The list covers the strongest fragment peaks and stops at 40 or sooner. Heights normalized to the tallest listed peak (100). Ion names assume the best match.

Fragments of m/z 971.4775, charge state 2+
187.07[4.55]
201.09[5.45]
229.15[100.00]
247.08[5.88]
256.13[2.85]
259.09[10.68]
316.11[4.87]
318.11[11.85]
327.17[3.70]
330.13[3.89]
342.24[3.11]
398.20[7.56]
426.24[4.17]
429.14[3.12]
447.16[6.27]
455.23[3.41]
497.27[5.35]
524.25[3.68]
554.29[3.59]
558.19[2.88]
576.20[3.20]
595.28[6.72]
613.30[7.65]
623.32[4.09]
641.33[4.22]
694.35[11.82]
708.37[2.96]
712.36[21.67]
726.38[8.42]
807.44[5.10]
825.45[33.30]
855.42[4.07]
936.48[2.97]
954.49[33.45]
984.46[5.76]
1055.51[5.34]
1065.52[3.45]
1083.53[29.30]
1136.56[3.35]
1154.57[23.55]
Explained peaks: 187.07: internal DA, 201.09: internal EA, 229.15: y2, 247.08: internal MD, 256.13: internal PAS, 259.09: internal EE, 316.11: internal DAE, 318.11: internal AMD, 327.17: internal PASA, 330.13: internal EEA, 342.24: y3, 398.20: internal PASAA, 426.24: b5, 447.16: internal EAMD, 455.23: internal PASAAG, 497.27: b6, 554.29: b7, 623.32: b8-H2O, 641.33: b8, 694.35: b9-H2O, 712.36: b9, 807.44: b10-H2O, 825.45: b10, 936.48: b11-H2O, 954.49: b11, 1065.52: b12-H2O, 1083.53: b12, 1136.56: b13-H2O, 1154.57: b13
Assignment: VPASAAGSAIEEAMDAEIPL, near certain
Modifications: none
Molecular formula: C83H136N20O31S
Calculated mass: 1940.9401 Da
Error: +0.2 ppm
Cleavages seen: 11 of 19
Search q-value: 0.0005
Protein: Succinate--CoA ligase [ADP/GDP-forming] subunit alpha, mitochondrial (sucl-1, P53596)
Protein positions: 98-117
Taxon: Caenorhabditis elegans

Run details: The sample is from Caenorhabditis elegans. Sample conditions: strain: syp-4::ha(ie29); gfp::cosa-1(meIs8); genotype: HA-tagged SYP-4, GFP-tagged COSA-1; material: meiotic nuclei from germline; time: young adult (48 hours after L1); medium: peptone-enriched nematode growth medium with E. coli OP50; treatment: bait: anti-HA antibody (SYP-4::HA); extract: anti-HA immunoprecipitation, in-gel digestion. Proteins were proteolysed with chymotrypsin.